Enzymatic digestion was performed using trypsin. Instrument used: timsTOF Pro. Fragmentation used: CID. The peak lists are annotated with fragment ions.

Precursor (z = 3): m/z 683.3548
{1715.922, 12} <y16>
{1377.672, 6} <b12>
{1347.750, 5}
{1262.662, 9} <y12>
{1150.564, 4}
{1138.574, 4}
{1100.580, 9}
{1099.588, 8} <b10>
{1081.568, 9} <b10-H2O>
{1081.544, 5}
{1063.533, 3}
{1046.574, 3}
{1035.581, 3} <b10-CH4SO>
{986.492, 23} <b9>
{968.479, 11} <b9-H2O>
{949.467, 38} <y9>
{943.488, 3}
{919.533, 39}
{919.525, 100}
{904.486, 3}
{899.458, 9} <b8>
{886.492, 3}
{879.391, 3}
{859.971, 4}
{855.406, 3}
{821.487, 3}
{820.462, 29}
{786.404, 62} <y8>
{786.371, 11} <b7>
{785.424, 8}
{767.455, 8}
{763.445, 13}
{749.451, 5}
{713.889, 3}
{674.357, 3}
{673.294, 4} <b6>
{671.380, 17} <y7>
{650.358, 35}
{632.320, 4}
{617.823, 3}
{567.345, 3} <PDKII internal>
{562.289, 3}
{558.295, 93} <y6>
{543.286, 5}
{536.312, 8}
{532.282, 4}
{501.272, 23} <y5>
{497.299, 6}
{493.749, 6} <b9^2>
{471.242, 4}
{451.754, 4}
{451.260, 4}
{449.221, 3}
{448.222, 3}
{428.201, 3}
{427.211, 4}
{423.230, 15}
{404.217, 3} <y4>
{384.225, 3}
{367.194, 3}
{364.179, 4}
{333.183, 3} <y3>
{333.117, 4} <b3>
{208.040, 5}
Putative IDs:
1. ANM(+15.99)PDKIISLYN(+0.98)IGPAASR (high, 98%)
Error: +0.9 ppm
Matched intensity: 48%
Backbone bonds with an ion: 12 of 18
Order taken from the database: A1-M3, P4-K6, A17-R19